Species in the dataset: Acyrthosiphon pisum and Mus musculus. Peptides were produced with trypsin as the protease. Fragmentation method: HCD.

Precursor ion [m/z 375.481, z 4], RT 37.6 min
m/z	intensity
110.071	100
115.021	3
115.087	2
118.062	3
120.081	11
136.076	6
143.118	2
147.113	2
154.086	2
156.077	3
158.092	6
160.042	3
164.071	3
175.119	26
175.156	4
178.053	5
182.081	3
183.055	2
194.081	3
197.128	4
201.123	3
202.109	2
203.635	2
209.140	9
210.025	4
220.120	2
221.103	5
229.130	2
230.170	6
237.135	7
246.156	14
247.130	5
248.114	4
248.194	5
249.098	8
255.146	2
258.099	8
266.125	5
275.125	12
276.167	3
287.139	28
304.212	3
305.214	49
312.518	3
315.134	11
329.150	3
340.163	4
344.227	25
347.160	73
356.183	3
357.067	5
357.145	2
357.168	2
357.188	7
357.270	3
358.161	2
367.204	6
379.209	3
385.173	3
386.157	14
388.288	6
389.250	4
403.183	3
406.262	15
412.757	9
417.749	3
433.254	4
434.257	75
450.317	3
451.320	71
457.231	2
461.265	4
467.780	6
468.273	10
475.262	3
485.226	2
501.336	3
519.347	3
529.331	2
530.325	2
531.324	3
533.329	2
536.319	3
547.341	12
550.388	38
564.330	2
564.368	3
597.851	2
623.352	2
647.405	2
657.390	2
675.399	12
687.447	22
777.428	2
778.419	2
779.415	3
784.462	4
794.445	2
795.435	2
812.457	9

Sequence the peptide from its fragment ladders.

The neutral mass calculated from the precursor m/z 375.481 and charge 4+ is 1497.895 Da.

y ions, from the C-terminus, starting at water plus a proton (19.018):
y1 451.320: +432.302 = K(+304.21)
y2 550.388: +99.068 = V
y3 687.447: +137.059 = H
End of the y ladder to MH+: 811.46 = a gap (residues unknown)

b fragments, read from the N-terminus, starting with one proton (1.007):
b1 434.257: +433.250 = E with the terminal +304.21
b2 547.341: +113.084 = L/I
b3 675.399: +128.058 = Q
b4 812.457: +137.058 = H
Last b ion to MH+ minus water: 668.43 = a gap (residues unknown)

Peptide match [TMTpro]-ELQHHVK[TMTpro]; calc. mass 1497.891 Da. The steps do not tell L from I, so the letters chosen there are not shown by the ladders.

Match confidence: secure
Peak annotations: 451.320 is y1 | 550.388 is y2 | 687.447 is y3 | 344.227 is y3^2 | 412.757 is y4^2 | 533.329 is y6^2 | 434.257 is b1 | 547.341 is b2 | 675.399 is b3 | 812.457 is b4 | 475.262 is b5^2 | 468.273 is y5-NH3^2 | 529.331 is b2-H2O | 657.390 is b3-H2O | 794.445 is b4-H2O | 795.435 is b4-NH3 | 406.262 is a1 | 519.347 is a2 | 647.405 is a3 | 784.462 is a4 | 209.140 is int HV-CO | 237.135 is int HV | 247.130 is int HH-CO | 266.125 is int QH | 275.125 is int HH | 379.209 is int LQH | 403.183 is int QHH | 110.071 is immonium H | 305.214 is whole tag